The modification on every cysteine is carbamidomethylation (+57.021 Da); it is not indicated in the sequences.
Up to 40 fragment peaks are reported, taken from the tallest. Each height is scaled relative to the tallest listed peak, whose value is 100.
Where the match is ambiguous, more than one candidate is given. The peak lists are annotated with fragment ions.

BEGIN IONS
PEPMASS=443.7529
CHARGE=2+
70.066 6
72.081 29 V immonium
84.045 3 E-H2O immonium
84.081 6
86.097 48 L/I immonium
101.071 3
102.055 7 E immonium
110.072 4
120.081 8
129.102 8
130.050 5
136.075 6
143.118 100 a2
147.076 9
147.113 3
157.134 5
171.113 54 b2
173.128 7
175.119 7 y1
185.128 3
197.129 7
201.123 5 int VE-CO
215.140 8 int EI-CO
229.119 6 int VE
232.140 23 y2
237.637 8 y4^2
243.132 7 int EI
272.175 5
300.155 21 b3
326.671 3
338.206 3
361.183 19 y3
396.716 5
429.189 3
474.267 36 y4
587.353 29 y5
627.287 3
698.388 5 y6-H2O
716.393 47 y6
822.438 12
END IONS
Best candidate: AVEILEGR
Probability correct: 99%
Chemical formula: C38H67N11O13; Monoisotopic mass: 885.4920 Da; Precursor error: -0.8 ppm; Measured neutral mass: 885.491 Da; Cleavage: one end was not made by the enzyme; Stretches of unproven order: A1-V2

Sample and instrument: Sample from Arabidopsis thaliana. Sample details: strain: Col-0; material: root; treatment: biotin 150 µM, 1 h; extract: streptavidin pull-down of biotinylated proteins. The digestion used trypsin. Measured on Q Exactive HF. Charge deconvolution was applied to those fragments whose charge was readable.